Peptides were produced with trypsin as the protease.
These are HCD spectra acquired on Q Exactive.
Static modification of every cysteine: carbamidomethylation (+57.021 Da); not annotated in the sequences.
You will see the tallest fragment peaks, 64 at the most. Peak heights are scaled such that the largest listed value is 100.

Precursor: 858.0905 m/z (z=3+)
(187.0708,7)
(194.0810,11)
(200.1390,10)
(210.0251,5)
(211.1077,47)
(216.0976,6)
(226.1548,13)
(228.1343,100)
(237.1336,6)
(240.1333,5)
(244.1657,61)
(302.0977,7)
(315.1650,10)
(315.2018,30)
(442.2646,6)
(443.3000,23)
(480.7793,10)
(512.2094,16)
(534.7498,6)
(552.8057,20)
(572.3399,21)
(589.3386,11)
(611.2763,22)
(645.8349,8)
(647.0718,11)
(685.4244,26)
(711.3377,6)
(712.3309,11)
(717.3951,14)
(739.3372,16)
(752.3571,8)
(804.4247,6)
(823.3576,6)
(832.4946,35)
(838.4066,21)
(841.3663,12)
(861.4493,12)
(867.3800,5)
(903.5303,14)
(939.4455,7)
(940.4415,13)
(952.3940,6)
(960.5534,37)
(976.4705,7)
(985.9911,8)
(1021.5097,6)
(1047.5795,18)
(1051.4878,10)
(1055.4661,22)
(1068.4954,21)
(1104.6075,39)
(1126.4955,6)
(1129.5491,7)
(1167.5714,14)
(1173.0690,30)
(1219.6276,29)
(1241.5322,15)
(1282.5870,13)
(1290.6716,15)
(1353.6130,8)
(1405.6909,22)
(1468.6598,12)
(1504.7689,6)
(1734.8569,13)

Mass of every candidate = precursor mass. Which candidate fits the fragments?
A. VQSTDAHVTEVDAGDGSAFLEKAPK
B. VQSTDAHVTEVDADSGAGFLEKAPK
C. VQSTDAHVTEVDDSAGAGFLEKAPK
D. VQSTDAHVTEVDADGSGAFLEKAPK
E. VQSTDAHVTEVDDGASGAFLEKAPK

VQSTDAHVTEVDADGSGAFLEKAPK, candidate D.

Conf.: 0.99
Peaks accounted for: b2 228.1343, y2 244.1657, b2-NH3 211.1077, y11 1104.6075, y9 960.5534, y7 832.4946, y3 315.2018, y23²⁺ 1173.0690, y12 1219.6276, y6 685.4244, y4 443.3000, y14 1405.6909, b10 1068.4954, b8 838.4066, y5 572.3399, y11²⁺ 552.8057, y10 1047.5795, b7 739.3372, y13 1290.6716, b11 1167.5714, y8 903.5303, y17 1734.8569, b12 1282.5870, y2-H2O 226.1548, b14 1468.6598, b3 315.1650, y9²⁺ 480.7793, b10-NH3 1051.4878, a2 200.1390, b13 1353.6130, y19²⁺ 985.9911, y13²⁺ 645.8349, b9 939.4455, internal DA 187.0708, b22²⁺ 1129.5491, internal DAD 302.0977, internal QS 216.0976, y15 1504.7689, a7 711.3377, y20²⁺ 1021.5097, internal HV 237.1336, internal LEKA 442.2646, b10²⁺ 534.7498